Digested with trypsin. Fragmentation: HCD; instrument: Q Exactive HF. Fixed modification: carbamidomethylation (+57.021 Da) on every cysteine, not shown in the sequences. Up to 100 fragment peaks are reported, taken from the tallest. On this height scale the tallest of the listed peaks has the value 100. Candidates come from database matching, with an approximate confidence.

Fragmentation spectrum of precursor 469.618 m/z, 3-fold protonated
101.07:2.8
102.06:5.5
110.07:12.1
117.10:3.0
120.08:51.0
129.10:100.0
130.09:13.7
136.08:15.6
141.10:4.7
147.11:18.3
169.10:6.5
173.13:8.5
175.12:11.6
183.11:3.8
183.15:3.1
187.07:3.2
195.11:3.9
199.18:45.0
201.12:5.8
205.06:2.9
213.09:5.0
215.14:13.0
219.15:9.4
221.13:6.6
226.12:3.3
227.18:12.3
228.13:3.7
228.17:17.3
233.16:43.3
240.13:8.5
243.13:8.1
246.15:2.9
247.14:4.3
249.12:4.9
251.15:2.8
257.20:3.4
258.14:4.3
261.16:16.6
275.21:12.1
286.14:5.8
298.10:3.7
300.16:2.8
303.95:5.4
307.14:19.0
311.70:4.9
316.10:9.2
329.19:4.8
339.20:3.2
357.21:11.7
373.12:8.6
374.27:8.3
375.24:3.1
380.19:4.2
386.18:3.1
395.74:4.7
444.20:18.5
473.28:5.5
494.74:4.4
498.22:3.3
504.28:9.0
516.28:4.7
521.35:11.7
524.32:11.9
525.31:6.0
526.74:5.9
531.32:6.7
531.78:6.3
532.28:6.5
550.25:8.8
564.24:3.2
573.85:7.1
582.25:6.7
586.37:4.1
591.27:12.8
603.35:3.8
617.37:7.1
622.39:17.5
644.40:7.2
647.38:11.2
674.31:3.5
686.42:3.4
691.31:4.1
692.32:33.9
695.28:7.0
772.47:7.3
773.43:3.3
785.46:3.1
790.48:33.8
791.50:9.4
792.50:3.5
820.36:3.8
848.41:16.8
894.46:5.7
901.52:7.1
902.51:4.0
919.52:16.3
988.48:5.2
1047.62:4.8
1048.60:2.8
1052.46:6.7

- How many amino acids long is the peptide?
  The peptide has 12 residues.

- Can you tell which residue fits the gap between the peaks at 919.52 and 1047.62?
  The residue mass of lysine (K) is 128.09, which matches the gap of 128.10.

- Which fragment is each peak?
  imm(E)	102.06
imm(F)	120.08
y1-H2O	129.10
y1-NH3	130.09
y1	147.11
a2	233.16
y2-H2O	257.20
b2	261.16
y2	275.21
y5²⁺	311.70
internal-VKE-H2O	339.20
internal-VKE	357.21
y3	374.27
internal-FVK	375.24
y7²⁺	395.74
internal-FVKE	504.28
internal-PATFV	516.28
y4	521.35
y9²⁺	524.32
y10²⁺	573.85
b5	617.37
y5	622.39
y11²⁺	647.38
y7-H2O	772.47
b7	785.46
y7	790.48
y8-H2O	901.52
y8-NH3	902.51
y8	919.52
y9	1047.62

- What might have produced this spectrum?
  LFVKEPATFVKK (high)
Likely also present: ILEGM[+15.9949]GVTFHCK [z=3] - b2 227.18, y2 307.14, y3 444.20, y4 591.27, y5 692.32, y7 848.41, y9 1052.46